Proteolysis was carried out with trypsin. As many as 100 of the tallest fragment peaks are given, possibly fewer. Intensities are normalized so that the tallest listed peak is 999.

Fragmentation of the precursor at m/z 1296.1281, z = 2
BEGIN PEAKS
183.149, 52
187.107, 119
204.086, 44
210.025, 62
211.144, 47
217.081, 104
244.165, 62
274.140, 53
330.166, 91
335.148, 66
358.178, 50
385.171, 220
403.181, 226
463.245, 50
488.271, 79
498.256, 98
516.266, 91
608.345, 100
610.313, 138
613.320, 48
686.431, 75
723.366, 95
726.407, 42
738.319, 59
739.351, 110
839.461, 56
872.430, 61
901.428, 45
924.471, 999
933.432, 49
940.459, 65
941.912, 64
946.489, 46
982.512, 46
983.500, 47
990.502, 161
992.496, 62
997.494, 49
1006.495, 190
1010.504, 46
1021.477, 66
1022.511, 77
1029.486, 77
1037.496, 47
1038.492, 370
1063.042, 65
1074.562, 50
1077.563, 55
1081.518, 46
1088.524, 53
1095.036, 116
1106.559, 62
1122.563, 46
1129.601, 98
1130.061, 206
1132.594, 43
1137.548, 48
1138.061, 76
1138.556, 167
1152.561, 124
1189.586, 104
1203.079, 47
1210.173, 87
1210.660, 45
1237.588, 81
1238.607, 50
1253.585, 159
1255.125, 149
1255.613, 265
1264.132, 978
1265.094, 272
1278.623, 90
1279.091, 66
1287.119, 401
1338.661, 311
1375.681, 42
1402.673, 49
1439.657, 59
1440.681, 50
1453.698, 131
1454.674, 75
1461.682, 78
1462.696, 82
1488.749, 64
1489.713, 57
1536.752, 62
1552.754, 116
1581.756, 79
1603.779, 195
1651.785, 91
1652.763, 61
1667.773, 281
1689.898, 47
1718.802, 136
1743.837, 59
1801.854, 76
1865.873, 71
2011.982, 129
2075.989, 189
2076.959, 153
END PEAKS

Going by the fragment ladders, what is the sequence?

The precursor ion (m/z 1296.1281, charge 2+) has a neutral mass of 2590.242 Da.

Take water plus a proton (19.018) as the start and read the y series from the C-terminus:
y2 335.148: +316.130 = a gap, perhaps C(+57.02) + R
y3 463.245: +128.097 = K
y4 610.313: +147.068 = F
y5 739.351: +129.038 = E
y7 924.471: +185.120 = a gap, perhaps G + K
y(n) 1338.661: +414.190 = an unassigned stretch
y(n) 1453.698: +115.037 = D
y(n) 1581.756: +128.058 = Q
y(n) 1718.802: +137.046 = H
y(n) 2075.989: +357.187 = an unassigned stretch
Gap from the last y ion to MH+: 515.26 = an unassigned stretch

The b ions, taken from the N-terminus, build up from a proton (1.007):
b2 187.107: +186.100 = a gap, perhaps S + V
b3 274.140: +87.033 = S
b4 403.181: +129.041 = E
b5 516.266: +113.085 = L/I
b6 613.320: +97.054 = P
b7 726.407: +113.087 = L/I
b9 1010.504: +284.097 = a gap, perhaps H + M(+15.99)
b10 1138.556: +128.052 = Q
b11 1253.585: +115.029 = D
b12 1439.657: +186.072 = W
b13 1552.754: +113.097 = L/I
b14 1667.773: +115.019 = possibly D

b 726.407 plus y 1718.802 differs from the neutral mass plus two protons by 147.05 = M(+15.99)

Result: [186.100]SELPLM[Oxidation]HQDWL[115.019][185.120]EFK[316.130], incomplete where a mass is shown. Leu and Ile weigh the same, so both are written L.

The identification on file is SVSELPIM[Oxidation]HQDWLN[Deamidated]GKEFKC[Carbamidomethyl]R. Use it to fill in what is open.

186.100: SV, 186.100 by calculation
115.019: N[Deamidated], 115.027 by calculation
185.120: GK, 185.116 by calculation
316.130: C[Carbamidomethyl]R, 316.132 by calculation
The whole peptide comes to 2590.231 Da, against 2590.242 measured.

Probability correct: 0.98
Annotation: 335.148: y2, 463.245: y3, 610.313: y4, 739.351: y5, 924.471: y7, 1152.561: y9, 1338.661: y10, 1453.698: y11, 1581.756: y12, 1718.802: y13, 1865.873: y14, 933.432: y14²⁺, 2075.989: y16, 1038.492: y16²⁺, 1095.036: y17²⁺, 1203.079: y19²⁺, 187.107: b2, 274.140: b3, 403.181: b4, 516.266: b5, 613.320: b6, 726.407: b7, 1010.504: b9, 1138.556: b10, 1253.585: b11, 1439.657: b12, 1552.754: b13, 1667.773: b14, 1021.477: y8-H2O, 1801.854: y14-CH4SO, 901.428: y14-CH4SO²⁺, 2011.982: y16-CH4SO, 1006.495: y16-CH4SO²⁺, 1029.486: y16-H2O²⁺, 1063.042: y17-CH4SO²⁺, 385.171: b4-H2O, 498.256: b5-H2O, 992.496: b9-H2O, 1074.562: b10-CH4SO, 1189.586: b11-CH4SO, 1488.749: b13-CH4SO, 1603.779: b14-CH4SO, 488.271: a5, 1264.132: p-CH4SO²⁺, 1287.119: p-H2O²⁺, 183.149: int(LP-CO), 211.144: int(LP), 217.081: int(SE), 330.166: int(SEL), 358.178: int(PIM[Oxidation]), 738.319: int(PIM[Oxidation]HQD)